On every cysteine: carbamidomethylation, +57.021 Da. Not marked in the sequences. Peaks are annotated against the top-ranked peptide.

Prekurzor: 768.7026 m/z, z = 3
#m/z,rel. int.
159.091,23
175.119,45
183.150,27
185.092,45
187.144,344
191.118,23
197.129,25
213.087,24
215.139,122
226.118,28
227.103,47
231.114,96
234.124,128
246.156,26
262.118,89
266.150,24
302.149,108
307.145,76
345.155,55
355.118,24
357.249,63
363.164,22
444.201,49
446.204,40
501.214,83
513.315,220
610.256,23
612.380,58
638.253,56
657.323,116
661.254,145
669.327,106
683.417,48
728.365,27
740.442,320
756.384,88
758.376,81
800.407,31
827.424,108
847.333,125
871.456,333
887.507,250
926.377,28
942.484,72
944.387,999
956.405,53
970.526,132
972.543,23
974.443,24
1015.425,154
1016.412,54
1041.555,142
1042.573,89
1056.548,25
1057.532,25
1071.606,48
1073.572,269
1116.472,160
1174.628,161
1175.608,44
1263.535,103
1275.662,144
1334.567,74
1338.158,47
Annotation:
| m/z | ion |
|---|---|
| 159.09 | imm(W) |
| 187.14 | a2 |
| 197.13 | b2-H2O |
| 215.14 | b2 |
| 307.15 | y2 |
| 355.12 | internal-CGH |
| 444.20 | b5 |
| 501.21 | y4 |
| 638.25 | internal-PWCGH |
| 661.25 | y5 |
| 669.33 | b7-H2O |
| 758.38 | b8 |
| 847.33 | y6 |
| 871.46 | b9 |
| 944.39 | y7 |
| 970.53 | b10 |
| 1015.43 | y8 |
| 1041.56 | b11 |
| 1116.47 | y9 |
| 1263.54 | y10 |
| 1334.57 | y11 |
Top hit: TIGGDKDALVAFTAPWCGHCK [very strong]
Mods: only the fixed ones
Formula: C101H154N28O30S2
Theoretical neutral mass: 2303.0827 Da
Error: +1.4 ppm
Cleavages seen: 13 of 20
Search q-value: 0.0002
Observed mass: 2303.086 Da
Order not fixed by the main ion series: T1-I2, G3-D5, K6-A8, G18-H19, C20-K21

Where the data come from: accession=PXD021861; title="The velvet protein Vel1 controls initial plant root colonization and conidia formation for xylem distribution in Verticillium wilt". The specimen is from Verticillium dahliae JR2. Conditions of this sample: strain: JR2; material: mycelium; medium: potato dextrose medium; time: 72 h growth; extract: GFP-Trap affinity pull-down. Protease: trypsin. Acquired on Q Exactive HF. Fragment peaks have been charge-reduced to 1+ wherever their charge could be determined.